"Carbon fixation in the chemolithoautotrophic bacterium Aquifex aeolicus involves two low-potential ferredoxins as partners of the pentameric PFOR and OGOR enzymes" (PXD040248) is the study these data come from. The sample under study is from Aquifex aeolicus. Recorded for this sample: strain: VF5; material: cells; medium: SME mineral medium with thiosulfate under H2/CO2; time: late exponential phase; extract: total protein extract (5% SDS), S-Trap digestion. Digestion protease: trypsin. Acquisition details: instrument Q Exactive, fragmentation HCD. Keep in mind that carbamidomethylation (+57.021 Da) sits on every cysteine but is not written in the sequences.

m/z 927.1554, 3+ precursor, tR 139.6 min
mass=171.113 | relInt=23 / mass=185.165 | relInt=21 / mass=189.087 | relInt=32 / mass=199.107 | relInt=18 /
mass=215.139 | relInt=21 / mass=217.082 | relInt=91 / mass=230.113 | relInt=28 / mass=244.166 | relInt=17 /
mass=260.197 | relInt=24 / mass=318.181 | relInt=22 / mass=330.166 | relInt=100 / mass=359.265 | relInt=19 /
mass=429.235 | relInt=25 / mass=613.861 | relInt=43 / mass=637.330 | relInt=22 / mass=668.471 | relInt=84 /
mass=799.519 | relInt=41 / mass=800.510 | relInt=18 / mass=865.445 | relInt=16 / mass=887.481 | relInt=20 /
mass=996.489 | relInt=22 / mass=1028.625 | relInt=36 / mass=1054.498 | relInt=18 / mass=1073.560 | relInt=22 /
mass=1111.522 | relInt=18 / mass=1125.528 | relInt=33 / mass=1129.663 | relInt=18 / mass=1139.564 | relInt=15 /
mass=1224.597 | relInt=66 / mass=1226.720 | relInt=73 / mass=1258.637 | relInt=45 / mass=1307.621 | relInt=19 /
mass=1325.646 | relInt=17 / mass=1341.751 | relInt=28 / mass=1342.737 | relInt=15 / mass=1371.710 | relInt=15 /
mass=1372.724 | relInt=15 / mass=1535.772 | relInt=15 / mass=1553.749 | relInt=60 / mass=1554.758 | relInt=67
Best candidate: SELVEMEVHGITLDPTTQMPIVVLK
Est. probability: 99%
Mods: none
Calculated monoisotopic mass: 2778.4547 Da
Intensity explained: 74%
Cleavages seen: 15 of 24
Protein match: BFN domain-containing protein (aq_283, O66637)
Taxon: Aquifex aeolicus
Precursor neutral mass: 2778.444 Da
Ions assigned: b3 (330.166) | b2 (217.082) | y6 (668.471) | y11 (1226.720) | b14 iso1 (1554.758) | b11 (1224.597) | b14 (1553.749) | y11++ (613.861) | y7 (799.519) | y9 (1028.625) | a2 (189.087) | y12 (1341.751) | TQ internal (230.113) | b4 (429.235) | y2 (260.197) | GI internal (171.113) | IT internal (215.139) | b12-H2O (1307.621) | y3 (359.265) | b9 (1054.498) | b10 (1111.522) | y10 (1129.663) | PT internal (199.107) | b12 (1325.646)